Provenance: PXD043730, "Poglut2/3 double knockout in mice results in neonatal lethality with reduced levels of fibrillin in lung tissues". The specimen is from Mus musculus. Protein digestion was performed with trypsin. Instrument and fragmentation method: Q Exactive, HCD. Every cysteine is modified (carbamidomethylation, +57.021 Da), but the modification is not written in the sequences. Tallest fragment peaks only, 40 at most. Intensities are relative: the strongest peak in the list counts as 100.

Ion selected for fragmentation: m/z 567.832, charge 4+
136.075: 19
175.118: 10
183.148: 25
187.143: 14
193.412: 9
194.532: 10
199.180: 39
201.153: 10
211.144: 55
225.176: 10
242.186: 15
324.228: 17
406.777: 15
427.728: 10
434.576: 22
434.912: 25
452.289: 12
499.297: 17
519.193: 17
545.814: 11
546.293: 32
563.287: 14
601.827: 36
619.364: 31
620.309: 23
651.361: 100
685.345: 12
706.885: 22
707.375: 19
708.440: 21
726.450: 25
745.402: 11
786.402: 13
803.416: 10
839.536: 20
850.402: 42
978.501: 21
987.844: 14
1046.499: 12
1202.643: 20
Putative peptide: IKVIQGSLQPIIKTEGPAM(ox)TK
Probability correct: 90%
Modifications: oxidation on M19; Molecular formula: C101H178N26O30S; Bond coverage: 9 of 20; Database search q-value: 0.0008; From protein: Periostin (Postn, Q62009); Protein's organism: Mus musculus; Neutral mass: 2267.299 Da
Fragment matches: {"183.15": "int(PI-CO)", "211.14": "int(PI)", "242.19": "b2", "324.23": "b3-NH3", "434.58": "y12+++", "434.91": "y12+++ isotope", "452.29": "int(LQPI)", "546.29": "y10++", "563.29": "y5", "619.36": "y12-CH4SO++", "620.31": "y6", "651.36": "y12++", "706.89": "y13-NH3++", "708.44": "b7-H2O", "726.45": "b7", "786.40": "y8-CH4SO", "839.54": "b8", "850.40": "y8", "978.50": "y9"}